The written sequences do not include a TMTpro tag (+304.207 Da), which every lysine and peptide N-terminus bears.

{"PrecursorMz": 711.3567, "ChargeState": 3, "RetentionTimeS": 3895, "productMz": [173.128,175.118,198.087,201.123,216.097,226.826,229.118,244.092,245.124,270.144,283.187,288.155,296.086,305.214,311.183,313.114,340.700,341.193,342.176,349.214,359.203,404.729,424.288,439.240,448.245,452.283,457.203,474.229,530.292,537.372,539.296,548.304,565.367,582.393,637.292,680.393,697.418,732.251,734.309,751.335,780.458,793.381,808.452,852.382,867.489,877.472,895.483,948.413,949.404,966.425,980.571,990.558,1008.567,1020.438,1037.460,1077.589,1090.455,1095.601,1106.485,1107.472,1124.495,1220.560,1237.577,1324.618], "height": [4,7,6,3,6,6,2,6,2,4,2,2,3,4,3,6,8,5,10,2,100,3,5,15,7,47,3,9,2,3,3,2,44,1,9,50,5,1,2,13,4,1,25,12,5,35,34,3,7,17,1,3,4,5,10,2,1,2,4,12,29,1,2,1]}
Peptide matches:
#1 FIDQSISANTNYDPSR, 0.99
Formula: C86[13C]7H143N23[15N]2O32; Monoisotopic mass: 2131.0507 Da; Precursor mass error: -1.1 ppm; Cleavages seen: 14 of 15; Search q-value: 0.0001; Precursor neutral mass: 2131.048 Da
Marked peaks: 173.13 internal SI-28 | 175.12 y1 | 198.09 internal QS-18 | 201.12 internal SI | 216.10 internal QS | 229.12 internal ID | 244.09 internal DQ | 245.12 y2-17 | 270.14 internal SIS-18 | 288.16 internal SIS | 305.21 cleaved tag | 341.19 y3-18 | 342.18 y3-17 | 359.20 y3 | 424.29 a1 | 452.28 b1 | 457.20 y4-17 | 474.23 y4 | 537.37 a2 | 565.37 b2 | 637.29 y5 | 680.39 b3 | 734.31 y6-17 | 751.34 y6 | 780.46 a4 | 808.45 b4 | 852.38 y7 | 867.49 a5 | 877.47 b5-18 | 895.48 b5 | 948.41 y8-18 | 949.40 y8-17 | 966.43 y8 | 980.57 a6 | 990.56 b6-18 | 1008.57 b6 | 1020.44 y9-17 | 1037.46 y9 | 1077.59 b7-18 | 1095.60 b7 | 1106.49 y10-18 | 1107.47 y10-17 | 1124.50 y10 | 1220.56 y11-17 | 1237.58 y11 | 1324.62 y12

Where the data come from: Digestion: trypsin. MS used: Orbitrap Fusion Lumos.